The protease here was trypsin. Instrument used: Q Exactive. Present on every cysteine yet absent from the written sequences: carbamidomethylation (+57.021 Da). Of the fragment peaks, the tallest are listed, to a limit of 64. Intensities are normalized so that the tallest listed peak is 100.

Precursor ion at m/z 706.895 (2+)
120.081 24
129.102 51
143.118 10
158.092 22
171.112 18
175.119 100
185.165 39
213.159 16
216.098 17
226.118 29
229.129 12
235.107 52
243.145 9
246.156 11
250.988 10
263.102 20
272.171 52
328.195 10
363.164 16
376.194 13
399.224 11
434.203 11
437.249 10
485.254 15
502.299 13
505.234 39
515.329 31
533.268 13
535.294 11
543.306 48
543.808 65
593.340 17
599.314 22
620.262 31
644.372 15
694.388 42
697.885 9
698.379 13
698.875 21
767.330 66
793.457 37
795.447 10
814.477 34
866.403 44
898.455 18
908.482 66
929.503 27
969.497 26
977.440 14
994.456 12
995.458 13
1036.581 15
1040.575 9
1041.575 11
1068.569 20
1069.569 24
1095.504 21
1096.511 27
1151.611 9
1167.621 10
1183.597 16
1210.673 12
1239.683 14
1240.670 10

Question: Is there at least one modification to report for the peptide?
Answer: None to report.

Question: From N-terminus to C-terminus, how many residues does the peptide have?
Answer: Residue count: 13.

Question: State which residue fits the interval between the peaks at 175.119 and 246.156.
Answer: The gap comes to 71.037. The residue that fits is alanine (A), residue mass 71.037.

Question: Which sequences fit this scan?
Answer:
#1 VIDRDGIEAVVAR (prob. 0.99)

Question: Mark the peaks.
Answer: 158.092 (y(1)-NH3), 175.119 (y(1)), 185.165 (a(2)), 213.159 (b(2)), 229.129 (y(2)-NH3), 246.156 (y(2)), 399.224 (y(8)-NH3++), 485.254 (b(9)++), 515.329 (y(5)), 543.306 (y(10)++), 543.808 (y(10)++ M+1), 599.314 (b(5)), 644.372 (y(6)), 697.885 (precursor-H2O++), 698.379 (precursor-NH3++), 698.875 (precursor-NH3++ M+1), 814.477 (y(8)), 898.455 (b(8)), 929.503 (y(9)), 969.497 (b(9)), 1040.575 (a(10)), 1041.575 (a(10) M+1), 1068.569 (b(10)), 1069.569 (b(10) M+1), 1167.621 (b(11)), 1183.597 (y(11)-NH3)

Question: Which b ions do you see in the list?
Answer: b2, b5, b8, b9, b10 and b11.

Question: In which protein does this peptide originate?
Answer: Large ribosomal subunit protein bL28B (rpmB2, P9WHA9), residues 58 to 70.